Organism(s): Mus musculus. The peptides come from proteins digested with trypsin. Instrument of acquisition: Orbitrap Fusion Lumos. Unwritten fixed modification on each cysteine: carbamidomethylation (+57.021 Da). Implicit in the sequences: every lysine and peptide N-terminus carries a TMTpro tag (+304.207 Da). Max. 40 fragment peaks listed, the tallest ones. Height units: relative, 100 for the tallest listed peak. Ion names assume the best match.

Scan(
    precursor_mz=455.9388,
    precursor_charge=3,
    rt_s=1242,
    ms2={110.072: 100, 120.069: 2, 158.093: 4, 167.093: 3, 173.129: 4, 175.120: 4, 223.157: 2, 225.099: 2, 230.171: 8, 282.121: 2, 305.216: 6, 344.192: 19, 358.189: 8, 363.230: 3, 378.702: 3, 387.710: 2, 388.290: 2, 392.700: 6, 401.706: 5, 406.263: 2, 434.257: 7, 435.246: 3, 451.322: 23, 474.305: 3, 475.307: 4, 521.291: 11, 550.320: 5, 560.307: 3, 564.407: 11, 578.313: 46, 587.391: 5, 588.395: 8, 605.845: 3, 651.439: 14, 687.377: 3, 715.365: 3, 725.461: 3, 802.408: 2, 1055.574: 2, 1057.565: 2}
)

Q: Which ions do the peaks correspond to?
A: 451.322 y1 +K; 564.407 y2 +L; 651.439 y3 +S; 434.257 b1 +E; 521.291 b2 +S; 578.313 b3 +G; 715.365 b4 +H; 358.189 b4(2+); 802.408 b5 +S; 401.706 b5(2+); 560.307 b3-18; 392.700 b5-18(2+); 406.263 a1; 550.320 a3; 687.377 a4; 225.099 internal HS; 282.121 internal SGH; 110.072 imm H; 305.216 cleaved tag

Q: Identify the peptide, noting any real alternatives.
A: ESGHSLK, 99%

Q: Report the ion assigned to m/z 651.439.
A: The signal at m/z 651.439 corresponds to y3, namely the last 3 residues (SLK), charge 1+.

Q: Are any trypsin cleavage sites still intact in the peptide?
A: Count: 0.